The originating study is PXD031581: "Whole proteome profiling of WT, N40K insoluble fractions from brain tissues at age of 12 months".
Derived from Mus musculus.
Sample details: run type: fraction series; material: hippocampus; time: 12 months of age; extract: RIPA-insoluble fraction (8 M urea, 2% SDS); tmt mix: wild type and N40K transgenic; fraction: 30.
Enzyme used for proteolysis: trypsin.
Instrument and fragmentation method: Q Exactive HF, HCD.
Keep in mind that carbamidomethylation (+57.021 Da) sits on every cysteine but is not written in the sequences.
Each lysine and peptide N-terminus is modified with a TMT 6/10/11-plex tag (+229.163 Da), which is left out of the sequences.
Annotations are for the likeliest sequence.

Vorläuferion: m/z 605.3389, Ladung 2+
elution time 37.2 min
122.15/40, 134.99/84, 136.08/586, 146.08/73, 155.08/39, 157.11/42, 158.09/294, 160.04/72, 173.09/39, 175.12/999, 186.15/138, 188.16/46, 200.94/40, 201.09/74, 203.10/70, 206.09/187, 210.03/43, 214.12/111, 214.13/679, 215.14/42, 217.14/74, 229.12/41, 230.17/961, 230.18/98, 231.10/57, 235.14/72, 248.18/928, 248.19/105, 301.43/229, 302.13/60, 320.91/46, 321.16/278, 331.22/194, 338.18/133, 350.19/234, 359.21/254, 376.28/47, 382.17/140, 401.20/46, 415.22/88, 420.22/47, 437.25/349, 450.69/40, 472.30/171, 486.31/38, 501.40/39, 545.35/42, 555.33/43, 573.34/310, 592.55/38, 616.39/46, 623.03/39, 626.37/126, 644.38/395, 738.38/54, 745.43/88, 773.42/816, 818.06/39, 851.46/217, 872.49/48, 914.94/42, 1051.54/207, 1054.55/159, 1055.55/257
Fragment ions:
136.08  Y immonium
155.08  internal TA-H2O
157.11  y1-H2O
158.09  y1-NH3
173.09  internal TA
175.12  y1
201.09  internal AE
215.14  internal LT
229.12  internal EV
230.17  whole tag
302.13  internal TAE
321.16  y2-NH3
331.22  a1
338.18  y2
359.21  b1
401.20  internal TAEV
415.22  internal LTAE
420.22  y3-NH3
437.25  y3
472.30  b2
545.35  a3
555.33  b3-H2O
573.34  b3
616.39  a4
626.37  b4-H2O
644.38  b4
738.38  y6
745.43  a5
773.42  b5
851.46  y7
872.49  b6
Best candidate: ELTAEVYR (prob. 0.99)
Modified residues: only the fixed ones
Molecular formula: C51[13C]4H89N12[15N]O17
Theoretical neutral mass: 1208.6604 Da
Error: +2.4 ppm
Bonds covered: 7 of 7
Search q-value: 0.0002
Source protein: Ninein (Nin, Q61043)
Protein's organism: Mus musculus
Precursor neutral mass: 1208.663 Da